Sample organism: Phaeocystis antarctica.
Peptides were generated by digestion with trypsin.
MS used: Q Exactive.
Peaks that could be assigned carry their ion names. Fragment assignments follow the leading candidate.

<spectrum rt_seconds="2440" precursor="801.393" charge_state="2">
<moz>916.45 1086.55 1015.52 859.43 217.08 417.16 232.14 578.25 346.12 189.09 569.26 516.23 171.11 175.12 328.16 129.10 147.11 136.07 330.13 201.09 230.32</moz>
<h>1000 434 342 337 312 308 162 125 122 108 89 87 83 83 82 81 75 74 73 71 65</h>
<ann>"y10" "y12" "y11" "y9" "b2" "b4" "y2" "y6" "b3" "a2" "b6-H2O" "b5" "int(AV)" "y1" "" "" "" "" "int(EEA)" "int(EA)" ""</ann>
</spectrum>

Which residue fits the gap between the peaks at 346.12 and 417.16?
Gap: 71.04 | Match: alanine (A) | Residue mass: 71.04

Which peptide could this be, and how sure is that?
SEEAVAVGPALSSGDGR (prob. 0.99)

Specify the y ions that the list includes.
y1, y2, y6, y9, y10, y11 and y12.

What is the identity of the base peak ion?
The signal at m/z 916.45 corresponds to y10, namely the last 10 residues (GPALSSGDGR), charge 1+.

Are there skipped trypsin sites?
Missed cleavages: none.

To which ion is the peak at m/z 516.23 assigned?
It is b5 at m/z 516.23: the first 5 residues (SEEAV), charge 1+.